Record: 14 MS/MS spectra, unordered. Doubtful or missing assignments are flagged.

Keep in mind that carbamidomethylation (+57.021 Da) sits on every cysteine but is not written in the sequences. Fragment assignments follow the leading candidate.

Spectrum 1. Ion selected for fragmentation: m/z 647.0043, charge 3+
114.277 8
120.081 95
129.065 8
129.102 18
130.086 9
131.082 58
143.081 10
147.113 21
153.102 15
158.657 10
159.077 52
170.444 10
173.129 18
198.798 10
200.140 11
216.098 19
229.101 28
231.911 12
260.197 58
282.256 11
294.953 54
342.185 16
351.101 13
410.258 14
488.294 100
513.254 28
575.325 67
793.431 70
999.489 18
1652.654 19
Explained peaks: 147.113: y1 +K, 260.197: y2 +L, 488.294: y4 +PM, 575.325: y5 +S, 793.431: y7 +FA, 159.077: b2 +SA, 999.489: b10, 129.102: y1-H2O, 130.086: y1-NH3, 131.082: a2, 216.098: int TN, 229.101: int PM, 342.185: int PML, 120.081: F immonium
Best hit: SATNLGRQGNFFASPMLK
Probability correct: 0.90

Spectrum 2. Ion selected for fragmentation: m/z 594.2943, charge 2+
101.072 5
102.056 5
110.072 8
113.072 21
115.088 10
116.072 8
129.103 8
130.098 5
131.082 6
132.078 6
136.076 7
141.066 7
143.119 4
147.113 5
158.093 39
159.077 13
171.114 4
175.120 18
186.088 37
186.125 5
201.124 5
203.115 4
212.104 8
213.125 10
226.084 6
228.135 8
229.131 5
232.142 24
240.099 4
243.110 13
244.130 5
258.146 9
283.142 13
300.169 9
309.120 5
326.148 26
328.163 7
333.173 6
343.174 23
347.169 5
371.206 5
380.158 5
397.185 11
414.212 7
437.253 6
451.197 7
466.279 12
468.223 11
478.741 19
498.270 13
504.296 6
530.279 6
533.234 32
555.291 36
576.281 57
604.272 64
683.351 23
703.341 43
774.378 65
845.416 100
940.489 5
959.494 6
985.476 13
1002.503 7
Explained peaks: 175.120: y1 +R, 232.142: y2 +G, 347.169: y3 +D, 533.234: y5 +GE, 604.272: y6 +A, 703.341: y7 +V, 774.378: y8 +A, 845.416: y9 +A, 1002.503: y10 +R[Deamidated], 186.088: b2 +NA, 343.174: b3 +R[Deamidated], 414.212: b4 +A, 985.476: y10-NH3, 326.148: b3-NH3, 397.185: b4-NH3, 468.223: b5-NH3, 158.093: a2, 143.119: int AV-CO, 171.114: int AV, 228.135: int VAG, 229.131: int AR[Deamidated], 300.169: int AR[Deamidated]A, 371.206: int AR[Deamidated]AA, 102.056: E immonium
Best hit: NAR[Deamidated]AAVAGEDGR
Probability correct: 0.99

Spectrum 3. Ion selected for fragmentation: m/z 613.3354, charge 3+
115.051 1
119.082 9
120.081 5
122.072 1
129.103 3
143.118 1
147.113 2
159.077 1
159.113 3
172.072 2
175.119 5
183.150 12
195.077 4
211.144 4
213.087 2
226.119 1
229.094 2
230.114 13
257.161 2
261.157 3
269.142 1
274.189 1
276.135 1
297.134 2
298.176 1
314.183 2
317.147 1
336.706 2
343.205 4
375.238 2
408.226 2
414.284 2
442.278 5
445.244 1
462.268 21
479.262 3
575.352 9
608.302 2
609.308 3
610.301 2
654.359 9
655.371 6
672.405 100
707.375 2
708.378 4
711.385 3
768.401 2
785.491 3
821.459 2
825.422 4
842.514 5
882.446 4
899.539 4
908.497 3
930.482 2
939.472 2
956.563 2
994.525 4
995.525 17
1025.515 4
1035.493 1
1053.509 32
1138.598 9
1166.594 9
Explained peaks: 175.119: y1 +R, 274.189: y2 +V, 375.238: y3 +T, 462.268: y4 +S, 575.352: y5 +I, 672.405: y6 +P, 336.706: y6++, 785.491: y7 +L, 842.514: y8 +G, 899.539: y9 +G, 956.563: y10 +G, 442.278: b4, 654.359: b6 +PN[Deamidated], 711.385: b7 +G, 768.401: b8 +G, 825.422: b9 +G, 882.446: b10 +G, 939.472: b11 +G, 1053.509: b13 +GG, 1166.594: b14 +L, 257.161: y2-NH3, 445.244: y4-NH3, 1035.493: b13-H2O, 159.113: a2, 414.284: a4, 1025.515: a13, 1138.598: a14, 115.051: int GG, 172.072: int GGG, 183.150: int LP-CO, 211.144: int LP, 213.087: int PN[Deamidated], 229.094: int GGGG, 298.176: int PIS
Best hit: SVRVPN[Deamidated]GGGGGGGLPISTVR
Probability correct: 0.99

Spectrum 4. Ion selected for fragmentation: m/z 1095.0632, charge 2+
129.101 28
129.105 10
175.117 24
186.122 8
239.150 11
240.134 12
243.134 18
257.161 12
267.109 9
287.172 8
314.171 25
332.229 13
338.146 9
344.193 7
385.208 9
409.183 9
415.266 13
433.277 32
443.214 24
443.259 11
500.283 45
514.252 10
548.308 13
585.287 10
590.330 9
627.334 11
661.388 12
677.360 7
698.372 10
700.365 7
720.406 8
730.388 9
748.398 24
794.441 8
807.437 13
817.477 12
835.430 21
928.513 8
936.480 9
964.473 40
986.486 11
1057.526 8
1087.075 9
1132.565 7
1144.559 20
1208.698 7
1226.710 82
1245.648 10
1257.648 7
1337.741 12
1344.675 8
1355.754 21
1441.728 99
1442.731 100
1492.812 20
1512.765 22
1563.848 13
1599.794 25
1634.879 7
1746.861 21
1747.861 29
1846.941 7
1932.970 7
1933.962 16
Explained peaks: 175.117: y1 +R, 500.283: y4 +PLD, 700.365: y6 +AE, 986.486: y10, 1057.526: y11 +A, 1144.559: y12 +S, 1257.648: y13 +L, 1344.675: y14 +S, 1441.728: y15 +P, 1512.765: y16 +A, 1599.794: y17 +S, 1746.861: y18 +F, 1932.970: y20 +SV, 257.161: b2 +KQ, 344.193: b3 +S, 443.259: b4 +V, 590.330: b5 +F, 677.360: b6 +S, 748.398: b7 +A, 239.150: b2-H2O, 240.134: b2-NH3, 730.388: b7-H2O, 415.266: a4, 720.406: a7, 385.208: int PSLS, 1442.731: y15 13C, 1747.861: y18 13C, 1933.962: y20 13C
Best hit: KQSVFSAPSLSAGASAAEPLDR
Probability correct: 0.99
Probable co-eluting peptide: LEAELAAHEPAIQGVLDTGKK, 2+, precursor 1095.60. Ions: 243.134: b2, 314.171: b3, 332.229: y3, 433.277: y4, 443.214: b4, 548.308: y5, 627.334: b6, 661.388: y6, 698.372: b7, 817.477: y8, 835.430: b8, 964.473: b9, 1132.565: b11, 1226.710: y12, 1245.648: b12, 1355.754: y13, 1492.812: y14, 1563.848: y15, 1634.879: y16

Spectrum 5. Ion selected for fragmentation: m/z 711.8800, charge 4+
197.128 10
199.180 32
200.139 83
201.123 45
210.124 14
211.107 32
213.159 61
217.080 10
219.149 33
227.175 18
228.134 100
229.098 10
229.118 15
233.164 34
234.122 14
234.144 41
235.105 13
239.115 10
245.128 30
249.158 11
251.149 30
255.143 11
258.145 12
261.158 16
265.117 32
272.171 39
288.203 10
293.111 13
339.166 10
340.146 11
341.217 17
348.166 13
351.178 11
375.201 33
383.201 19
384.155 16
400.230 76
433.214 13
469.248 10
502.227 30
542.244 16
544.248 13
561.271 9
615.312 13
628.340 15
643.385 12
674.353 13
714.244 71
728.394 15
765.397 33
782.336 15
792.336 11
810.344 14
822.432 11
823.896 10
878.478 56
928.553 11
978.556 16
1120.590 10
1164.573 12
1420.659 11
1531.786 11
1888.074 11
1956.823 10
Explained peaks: 272.171: y2 +PR, 400.230: y3 +Q, 628.340: y5 +ID, 765.397: y6 +H, 383.201: y6++, 878.478: y7 +I, 615.312: y10++ +N[Deamidated]HV, 213.159: b2 +VL, 255.143: y2-NH3, 258.145: int VGT, 341.217: int LIN, 375.201: int NLF
Best hit: VLINLFVGTDDKNSVN[Deamidated]HVIHIDQPR
Probability correct: 0.55
Also possible: VLIN[Deamidated]LFVGTDDKNSVNHVIHIDQPR, 0.15; VLINLFVGTDDKN[Deamidated]SVNHVIHIDQPR, 0.15; something else, 0.15
The peaks do not settle the modification site.

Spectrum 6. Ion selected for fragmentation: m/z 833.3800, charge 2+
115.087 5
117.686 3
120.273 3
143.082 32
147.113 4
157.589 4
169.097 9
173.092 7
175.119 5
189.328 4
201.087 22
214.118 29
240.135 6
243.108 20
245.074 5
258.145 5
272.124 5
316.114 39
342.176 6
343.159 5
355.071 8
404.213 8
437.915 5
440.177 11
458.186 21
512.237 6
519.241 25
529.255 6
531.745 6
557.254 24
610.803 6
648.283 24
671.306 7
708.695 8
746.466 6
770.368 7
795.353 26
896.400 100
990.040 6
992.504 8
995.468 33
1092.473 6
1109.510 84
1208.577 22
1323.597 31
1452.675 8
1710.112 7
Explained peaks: 147.113: y1 +K, 404.213: y3 +QQ[Deamidated], 519.241: y4 +D, 648.283: y5 +E, 795.353: y6 +F, 896.400: y7 +T, 995.468: y8 +V, 1109.510: y9 +N, 1208.577: y10 +V, 1323.597: y11 +D, 143.082: b2 +AA, 214.118: b3 +A, 343.159: b4 +E, 458.186: b5 +D, 557.254: b6 +V, 671.306: b7 +N, 770.368: b8 +V, 258.145: y2-H2O, 1092.473: y9-NH3, 440.177: b5-H2O, 115.087: a2, 173.092: int AE-CO, 201.087: int AE, 272.124: int AAE, 316.114: int AED
Best hit: AAAEDVNVTFEDQQ[Deamidated]K
Probability correct: 0.55
Also possible: AAAEDVNVTFEDQ[Deamidated]QK, 0.40
The peaks do not settle the modification site.

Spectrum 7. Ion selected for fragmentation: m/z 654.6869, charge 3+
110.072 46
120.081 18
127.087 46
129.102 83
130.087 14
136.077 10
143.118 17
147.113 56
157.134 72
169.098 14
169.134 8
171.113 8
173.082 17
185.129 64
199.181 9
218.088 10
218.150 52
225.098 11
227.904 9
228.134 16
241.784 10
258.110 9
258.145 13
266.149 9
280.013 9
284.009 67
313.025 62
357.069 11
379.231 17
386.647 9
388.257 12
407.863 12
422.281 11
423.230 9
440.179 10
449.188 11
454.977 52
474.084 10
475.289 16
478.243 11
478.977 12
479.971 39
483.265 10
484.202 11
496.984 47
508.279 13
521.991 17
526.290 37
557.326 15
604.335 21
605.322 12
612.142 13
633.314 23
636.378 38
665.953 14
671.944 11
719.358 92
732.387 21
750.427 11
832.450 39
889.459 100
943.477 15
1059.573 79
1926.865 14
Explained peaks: 147.113: y1 +K, 218.150: y2 +A, 388.257: y4 +GL, 475.289: y5 +S, 604.335: y6 +E, 719.358: y7 +D, 832.450: y8 +L, 889.459: y9 +G, 1059.573: y11 +GL, 228.134: b2 +[Carbamyl]-IA, 130.087: y1-NH3, 943.477: b9-NH3, 129.102: a1, 258.145: int SGL, 449.188: int SHSH, 110.072: H immonium
Best hit: [Carbamyl]-IASHSHVKGLGLDESGLAK
Probability correct: 0.60
Also possible: IASHSHVK[Carbamyl]GLGLDESGLAK, 0.40
The peaks do not settle the modification site.

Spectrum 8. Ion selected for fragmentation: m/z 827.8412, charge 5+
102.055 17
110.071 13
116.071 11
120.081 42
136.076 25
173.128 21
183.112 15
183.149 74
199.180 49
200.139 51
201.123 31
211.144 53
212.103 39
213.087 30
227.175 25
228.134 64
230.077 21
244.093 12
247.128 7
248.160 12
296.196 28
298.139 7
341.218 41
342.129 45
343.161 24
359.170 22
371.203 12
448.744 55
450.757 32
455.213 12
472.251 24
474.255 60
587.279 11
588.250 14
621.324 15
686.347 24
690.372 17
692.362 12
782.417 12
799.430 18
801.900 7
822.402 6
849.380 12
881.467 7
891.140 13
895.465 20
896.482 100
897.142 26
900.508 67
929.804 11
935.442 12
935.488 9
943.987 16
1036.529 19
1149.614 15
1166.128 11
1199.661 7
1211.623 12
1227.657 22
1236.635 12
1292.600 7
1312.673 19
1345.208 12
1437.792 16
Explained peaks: 371.203: y3 +HSK, 472.251: y4 +T, 587.279: y5 +D, 686.347: y6 +V, 799.430: y7 +L, 896.482: y8 +P, 448.744: y8++, 1211.623: y11 +DSL, 227.175: b2 +LL, 1227.657: b11, 1437.792: b13 +PL, 199.180: a2, 1199.661: a11, 341.218: int LNL, 343.161: int NLD, 359.170: int PNF, 102.055: E immonium, 110.071: H immonium, 120.081: F immonium
Best hit: LLEGEESRISLPLPNFSSLNLRETNLDSLPLVDTHSK with an M+1 precursor
Probability correct: 0.85
Also possible: something else, 0.15

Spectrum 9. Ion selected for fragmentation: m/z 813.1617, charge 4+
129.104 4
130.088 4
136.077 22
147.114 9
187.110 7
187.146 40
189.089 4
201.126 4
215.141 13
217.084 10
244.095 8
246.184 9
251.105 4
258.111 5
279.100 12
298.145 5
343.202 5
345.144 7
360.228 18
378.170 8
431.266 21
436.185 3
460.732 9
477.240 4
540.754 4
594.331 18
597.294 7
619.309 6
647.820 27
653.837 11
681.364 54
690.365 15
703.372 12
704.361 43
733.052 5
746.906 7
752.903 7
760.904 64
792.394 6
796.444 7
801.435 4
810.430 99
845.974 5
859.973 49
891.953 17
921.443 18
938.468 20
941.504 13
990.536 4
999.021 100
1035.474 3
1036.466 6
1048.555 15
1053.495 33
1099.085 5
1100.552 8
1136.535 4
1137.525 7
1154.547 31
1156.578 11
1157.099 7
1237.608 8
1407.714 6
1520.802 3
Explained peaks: 147.114: y1 +K, 246.184: y2 +V, 360.228: y3 +N, 431.266: y4 +A, 594.331: y5 +Y, 681.364: y6 +S, 938.468: y8 +QE, 1053.495: y9 +D, 1154.547: y10 +T, 215.141: b2 +TI, 1100.552: b10, 1237.608: b11 +H, 619.309: b11++, 647.820: b12++ +G, 1407.714: b13 +I, 704.361: b13++, 1520.802: b14 +I, 760.904: b14++, 859.973: b16++ +VV, 941.504: b17++ +Y, 999.021: b18++ +D, 1048.555: b19++ +V, 1099.085: b20++ +T, 733.052: b20+++, 129.104: y1-H2O, 130.088: y1-NH3, 343.202: y3-NH3, 792.394: y7-H2O, 921.443: y8-NH3, 460.732: y8-H2O++, 1036.466: y9-NH3, 1136.535: y10-H2O, 1137.525: y10-NH3, 801.435: b15-H2O++, 187.146: a2, 189.089: int TS, 201.126: int VT, 217.084: int TD, 244.095: int DQ, 251.105: int SY, 258.111: int QE, 279.100: int YD, 345.144: int TDQ, 378.170: int VYD, 436.185: int SYAN, 477.240: int VVYD, 136.077: Y immonium
Best hit: TITSSYYRGAHGIIVVYDVTDQESYANVK
Probability correct: 0.99

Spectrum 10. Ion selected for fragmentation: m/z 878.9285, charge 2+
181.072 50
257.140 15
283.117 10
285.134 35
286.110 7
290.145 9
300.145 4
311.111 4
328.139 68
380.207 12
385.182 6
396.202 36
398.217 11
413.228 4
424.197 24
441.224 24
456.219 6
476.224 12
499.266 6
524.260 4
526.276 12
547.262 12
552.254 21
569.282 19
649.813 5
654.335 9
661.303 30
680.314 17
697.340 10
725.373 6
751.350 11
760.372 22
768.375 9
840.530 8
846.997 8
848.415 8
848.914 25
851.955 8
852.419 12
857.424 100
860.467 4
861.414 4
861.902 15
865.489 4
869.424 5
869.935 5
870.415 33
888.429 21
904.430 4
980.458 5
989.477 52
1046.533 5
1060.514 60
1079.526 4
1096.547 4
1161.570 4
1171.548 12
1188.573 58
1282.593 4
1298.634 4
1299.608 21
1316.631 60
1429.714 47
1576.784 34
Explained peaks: 290.145: y2 +DR, 476.224: y3 +W, 547.262: y4 +A, 661.303: y5 +N, 760.372: y6 +V, 888.429: y7 +Q, 989.477: y8 +T, 1060.514: y9 +A, 1188.573: y10 +Q, 1316.631: y11 +Q, 1429.714: y12 +L, 1576.784: y13 +F, 181.072: b1 +[Carbamyl]-H, 328.139: b2 +F, 441.224: b3 +L, 569.282: b4 +Q, 697.340: b5 +Q, 768.375: b6 +A, 869.424: b7 +T, 1096.547: b9 +QV, 1171.548: y10-NH3, 1299.608: y11-NH3, 649.813: y11-H2O++, 552.254: b4-NH3, 680.314: b5-NH3, 751.350: b6-NH3, 980.458: b8-NH3, 1079.526: b9-NH3, 300.145: a2, 413.228: a3, 870.415: precursor-NH3++
Best hit: [Carbamyl]-HFLQQATQVNAWDR
Probability correct: 0.99

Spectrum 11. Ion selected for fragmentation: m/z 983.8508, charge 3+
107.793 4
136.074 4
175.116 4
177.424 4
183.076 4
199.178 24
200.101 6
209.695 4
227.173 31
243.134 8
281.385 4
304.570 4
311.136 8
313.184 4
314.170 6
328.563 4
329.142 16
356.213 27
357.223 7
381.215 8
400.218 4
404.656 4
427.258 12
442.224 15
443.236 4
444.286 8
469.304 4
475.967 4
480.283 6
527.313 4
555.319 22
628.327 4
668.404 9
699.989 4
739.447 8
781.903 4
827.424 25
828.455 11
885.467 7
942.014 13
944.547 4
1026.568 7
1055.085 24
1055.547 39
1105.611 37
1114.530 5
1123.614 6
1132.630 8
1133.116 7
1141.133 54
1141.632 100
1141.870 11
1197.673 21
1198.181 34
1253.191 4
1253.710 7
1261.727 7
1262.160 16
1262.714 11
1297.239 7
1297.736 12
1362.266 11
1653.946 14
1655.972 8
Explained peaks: 381.215: y3 +AYK, 480.283: y4 +V, 827.424: y14++, 1026.568: y18++, 227.173: b2 +LL, 356.213: b3 +E, 427.258: b4 +A, 555.319: b5 +Q, 668.404: b6 +I, 739.447: b7 +A, 199.178: a2, 314.170: int LEA, 136.074: Y immonium
Best hit: LLEAQIATGGIIDPEESHRLPVEVAYK with an M+1 precursor
Probability correct: 0.85
Also possible: something else, 0.15

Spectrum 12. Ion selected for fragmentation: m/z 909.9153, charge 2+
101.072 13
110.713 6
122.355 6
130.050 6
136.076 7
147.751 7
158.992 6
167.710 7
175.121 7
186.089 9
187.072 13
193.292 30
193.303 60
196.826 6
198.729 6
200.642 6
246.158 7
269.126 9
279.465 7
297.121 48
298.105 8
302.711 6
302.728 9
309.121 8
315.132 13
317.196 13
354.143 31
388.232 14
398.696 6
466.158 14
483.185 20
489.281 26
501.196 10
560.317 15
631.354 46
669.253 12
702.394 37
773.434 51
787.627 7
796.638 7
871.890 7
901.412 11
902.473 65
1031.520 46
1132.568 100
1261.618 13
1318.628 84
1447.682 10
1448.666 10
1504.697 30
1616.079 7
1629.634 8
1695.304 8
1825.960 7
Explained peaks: 175.121: y1 +R, 246.158: y2 +A, 317.196: y3 +A, 388.232: y4 +A, 489.281: y5 +T, 560.317: y6 +A, 631.354: y7 +A, 702.394: y8 +A, 773.434: y9 +A, 902.473: y10 +E, 1031.520: y11 +Q[Deamidated], 1132.568: y12 +T, 1261.618: y13 +E, 1318.628: y14 +G, 1447.682: y15 +E, 1504.697: y16 +G, 187.072: b2 +EG, 315.132: b3 +Q, 501.196: b5 +GE, 297.121: b3-H2O, 298.105: b3-NH3, 354.143: b4-H2O, 483.185: b5-H2O, 669.253: b7-H2O, 901.412: precursor-NH3++, 186.089: int GQ, 101.072: Q immonium
Best hit: EGQGEGETQ[Deamidated]EAAAATAAAR
Probability correct: 0.99

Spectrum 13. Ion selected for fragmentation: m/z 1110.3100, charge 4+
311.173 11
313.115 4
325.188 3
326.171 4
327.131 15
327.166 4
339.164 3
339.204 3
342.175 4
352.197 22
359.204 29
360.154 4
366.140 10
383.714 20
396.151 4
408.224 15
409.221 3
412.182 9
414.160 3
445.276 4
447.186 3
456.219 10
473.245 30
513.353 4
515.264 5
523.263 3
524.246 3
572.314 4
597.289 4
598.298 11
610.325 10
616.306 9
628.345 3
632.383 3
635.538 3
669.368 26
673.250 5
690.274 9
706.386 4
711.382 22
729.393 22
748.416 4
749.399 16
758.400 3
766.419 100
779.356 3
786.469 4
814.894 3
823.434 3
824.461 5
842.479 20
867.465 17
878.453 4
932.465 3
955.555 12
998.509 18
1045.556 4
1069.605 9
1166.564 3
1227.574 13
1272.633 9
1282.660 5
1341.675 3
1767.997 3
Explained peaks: 359.204: y3 +PSR, 473.245: y4 +N, 572.314: y5 +V, 669.368: y6 +P, 766.419: y7 +P, 383.714: y7++, 867.465: y8 +T, 998.509: y9 +M, 1227.574: y11 +ND, 352.197: b3 +THL, 515.264: b4 +Y, 616.306: b5 +T, 729.393: b6 +L, 842.479: b7 +I, 955.555: b8 +L, 1069.605: b9 +N, 342.175: y3-NH3, 456.219: y4-NH3, 748.416: y7-H2O, 749.399: y7-NH3, 598.298: b5-H2O, 711.382: b6-H2O, 824.461: b7-H2O, 311.173: int PVN, 325.188: int LNP, 327.131: int NPD, 408.224: int PPVN
Best hit: THLYTLILNPDN[Deamidated]SFEILVDQSVVNSGNLLNDMTPPVNPSR
Probability correct: 0.20
Also possible: THLYTLILNPDNSFEILVDQSVVNSGN[Deamidated]LLNDMTPPVNPSR, 0.20; THLYTLILNPDNSFEILVDQSVVN[Deamidated]SGNLLNDMTPPVNPSR, 0.20; THLYTLILNPDNSFEILVDQ[Deamidated]SVVNSGNLLNDMTPPVNPSR, 0.10; something else, 0.30
The peaks do not settle the modification site.

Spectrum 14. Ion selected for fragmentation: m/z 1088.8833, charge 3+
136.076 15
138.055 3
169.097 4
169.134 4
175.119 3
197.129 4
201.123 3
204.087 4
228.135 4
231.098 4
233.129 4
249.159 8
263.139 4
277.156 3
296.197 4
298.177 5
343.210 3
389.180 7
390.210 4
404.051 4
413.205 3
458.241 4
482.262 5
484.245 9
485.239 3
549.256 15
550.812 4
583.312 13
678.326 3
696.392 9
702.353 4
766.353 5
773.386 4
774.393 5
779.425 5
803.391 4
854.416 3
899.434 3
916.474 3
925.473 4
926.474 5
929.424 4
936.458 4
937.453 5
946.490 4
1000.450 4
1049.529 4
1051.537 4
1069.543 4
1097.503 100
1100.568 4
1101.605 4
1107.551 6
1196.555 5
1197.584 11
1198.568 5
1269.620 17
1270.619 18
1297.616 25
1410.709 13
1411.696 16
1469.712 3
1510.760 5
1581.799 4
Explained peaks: 175.119: y1 +R, 390.210: y3 +SQ, 766.353: y6 +FND, 929.424: y7 +Y, 1000.450: y8 +A, 1097.503: y9 +P, 549.256: y9++, 1297.616: y11 +TV, 1410.709: y12 +I, 389.180: b3 +MKE, 774.393: b14++, 169.097: int PA, 169.134: int PV-CO, 197.129: int PV, 201.123: int TV, 231.098: int ET, 249.159: int YL-CO, 277.156: int YL, 298.177: int TVP, 136.076: Y immonium
Best hit: MKETAEAYLGQ[Deamidated]PVKHAVITVPAYFNDSQR
Probability correct: 0.85
Also possible: something else, 0.15

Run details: The sample was sourced from Homo sapiens. For digestion, trypsin was used. Peptides were fragmented with HCD.